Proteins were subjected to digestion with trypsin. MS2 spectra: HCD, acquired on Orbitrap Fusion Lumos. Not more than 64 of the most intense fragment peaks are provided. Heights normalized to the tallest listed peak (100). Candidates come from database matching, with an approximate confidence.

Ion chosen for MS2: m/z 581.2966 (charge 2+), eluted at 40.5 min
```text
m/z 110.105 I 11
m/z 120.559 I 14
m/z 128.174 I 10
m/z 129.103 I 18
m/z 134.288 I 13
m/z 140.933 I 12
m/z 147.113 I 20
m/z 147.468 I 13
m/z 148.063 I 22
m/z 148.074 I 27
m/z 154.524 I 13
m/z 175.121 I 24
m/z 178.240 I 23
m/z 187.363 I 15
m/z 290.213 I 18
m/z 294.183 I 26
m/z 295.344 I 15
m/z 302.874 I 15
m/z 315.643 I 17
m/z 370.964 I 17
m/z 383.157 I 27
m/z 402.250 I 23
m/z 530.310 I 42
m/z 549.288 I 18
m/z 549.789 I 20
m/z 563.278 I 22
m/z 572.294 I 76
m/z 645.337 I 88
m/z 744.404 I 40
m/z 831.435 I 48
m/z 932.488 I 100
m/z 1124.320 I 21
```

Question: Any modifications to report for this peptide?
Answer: No, nothing to report.

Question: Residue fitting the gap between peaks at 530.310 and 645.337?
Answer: Subtraction gives 115.027, which matches the residue mass of aspartate (D) (115.027).

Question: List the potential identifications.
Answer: QTTSVDQINR - very strong, 99%

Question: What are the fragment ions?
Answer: 175.12 (y1), 402.25 (y3), 530.31 (y4), 572.29 (p-H2O^2+), 645.34 (y5), 744.40 (y6), 831.44 (y7), 932.49 (y8)

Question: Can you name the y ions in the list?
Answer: y1, y3, y4, y5, y6, y7 and y8.

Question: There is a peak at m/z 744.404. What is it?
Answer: At m/z 744.404: y6, corresponding to the last 6 residues (VDQINR), charge 1+.

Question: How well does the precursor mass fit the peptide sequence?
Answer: The computed m/z is 581.2966; the error is therefore +0.1 ppm.

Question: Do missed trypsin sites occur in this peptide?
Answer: No missed sites.